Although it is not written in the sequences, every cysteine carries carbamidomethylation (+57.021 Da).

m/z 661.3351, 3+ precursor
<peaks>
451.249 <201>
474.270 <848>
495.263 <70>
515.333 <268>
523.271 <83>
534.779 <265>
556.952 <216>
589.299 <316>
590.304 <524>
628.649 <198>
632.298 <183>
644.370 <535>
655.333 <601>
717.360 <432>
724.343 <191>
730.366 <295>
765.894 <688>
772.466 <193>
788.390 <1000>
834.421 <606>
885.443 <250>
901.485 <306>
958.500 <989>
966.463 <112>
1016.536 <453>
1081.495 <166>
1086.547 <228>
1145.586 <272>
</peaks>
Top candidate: VNTHASNLEDEKEVLQR
Match probability: 90%
PTMs: none | Precursor mass error: -1.5 ppm | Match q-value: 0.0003 | Residues whose order the peaks leave open: V1-N2, S6-N7, V14-R17
Peak identities: 515.333 [y4] | 523.271 [b5] | 590.304 [y15 3+] | 644.370 [y5] | 655.333 [precursor-H2O 3+] | 724.343 [b7] | 730.366 [y12 2+] | 765.894 [y13 2+] | 772.466 [y6] | 834.421 [y14 2+] | 966.463 [b9] | 1016.536 [y8] | 1081.495 [b10] | 1145.586 [y9]

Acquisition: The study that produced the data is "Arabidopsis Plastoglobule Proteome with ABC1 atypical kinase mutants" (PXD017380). Sampled organism(s): Arabidopsis thaliana. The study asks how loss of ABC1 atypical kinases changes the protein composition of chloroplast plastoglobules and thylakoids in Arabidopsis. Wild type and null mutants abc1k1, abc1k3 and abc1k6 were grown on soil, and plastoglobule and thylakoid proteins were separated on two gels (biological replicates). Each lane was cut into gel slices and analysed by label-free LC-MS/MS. The digest was prepared with trypsin. Mass spectrometer used: Q Exactive.